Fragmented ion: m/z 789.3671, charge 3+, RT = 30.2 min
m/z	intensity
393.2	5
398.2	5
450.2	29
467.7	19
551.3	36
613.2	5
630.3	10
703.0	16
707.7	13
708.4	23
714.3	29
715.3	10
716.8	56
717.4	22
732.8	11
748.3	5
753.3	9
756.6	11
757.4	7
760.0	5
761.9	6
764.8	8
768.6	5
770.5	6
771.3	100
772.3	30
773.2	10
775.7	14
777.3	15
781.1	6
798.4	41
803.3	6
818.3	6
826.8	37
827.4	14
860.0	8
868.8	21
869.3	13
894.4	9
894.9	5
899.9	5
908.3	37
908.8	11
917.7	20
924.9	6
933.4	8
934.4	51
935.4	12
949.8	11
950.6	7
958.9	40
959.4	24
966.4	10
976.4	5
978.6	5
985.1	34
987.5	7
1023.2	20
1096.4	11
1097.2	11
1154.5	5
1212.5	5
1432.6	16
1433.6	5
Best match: GLNLCEPNNKEGYYGYTGAFR
Estimated probability: 0.99
Modifications: none
Precursor error: -0.1 ppm
Explained intensity: 70%
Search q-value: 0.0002
Protein: Serotransferrin (TF, P02787)
Residues: 521-541
Organism: Homo sapiens
Measured neutral mass: 2365.079 Da
Termini: one end was not made by the enzyme
Residues the ladder does not order: N3-L4, P7-E11, G12-Y13
Assigned peaks:
  393.2 y3
  450.2 y4
  551.3 y5
  714.3 y6
  771.3 y7
  934.4 y8
  467.7 y8^2
  1154.5 y10
  868.8 y15^2
  933.4 y16^2
  985.1 y17^2
  732.8 y19^3
  770.5 y20^3
  398.2 b4
  630.3 b6
  1212.5 b11
  1432.6 b13
  716.8 b13^2
  798.4 b14^2
  826.8 b15^2
  908.3 b16^2
  958.9 b17^2
  987.5 b18^2
  1023.2 b19^2
  1096.4 b20^2
  753.3 y7-18
  860.0 y15-18^2
  613.2 b6-17
  949.8 b17-18^2
  978.6 b18-18^2
  715.3 y6 iso1
  772.3 y7 iso1
  935.4 y8 iso1
  1433.6 b13 iso1

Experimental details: Organism of origin: Homo sapiens. The study asks which serum proteins travel with IgA1 in circulating immune complexes in IgA nephropathy. Serum IgA1 from patients and healthy controls was purified and separated by size exclusion chromatography into three molecular forms: immune complexes, polymeric IgA1 and monomeric IgA1. Each form was proteolytically digested and its proteome profiled by LC-MS. Digestion was done with trypsin. Acquisition was done on LTQ Orbitrap Velos. Low-resolution MS/MS; allow 0.5 m/z on fragment masses.